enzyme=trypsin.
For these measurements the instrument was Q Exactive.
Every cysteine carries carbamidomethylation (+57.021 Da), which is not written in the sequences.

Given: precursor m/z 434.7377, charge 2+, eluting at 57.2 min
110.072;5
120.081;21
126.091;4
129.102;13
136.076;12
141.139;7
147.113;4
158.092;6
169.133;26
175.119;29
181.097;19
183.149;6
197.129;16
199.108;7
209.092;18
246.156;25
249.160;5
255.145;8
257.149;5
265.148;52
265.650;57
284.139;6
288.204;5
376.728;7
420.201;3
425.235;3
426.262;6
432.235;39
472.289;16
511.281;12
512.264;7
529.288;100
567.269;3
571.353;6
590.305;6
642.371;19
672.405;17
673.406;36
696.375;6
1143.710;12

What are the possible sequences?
{"EPLPWAR": 0.99}

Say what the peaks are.
158.092: y1-NH3+, 175.119: y1+, 199.108: a2+, 209.092: b2-H2O+, 246.156: y2+, 265.148: y4++, 284.139: int PW, 432.235: y3+, 511.281: y4-H2O+, 512.264: y4-NH3+, 529.288: y4+, 642.371: y5+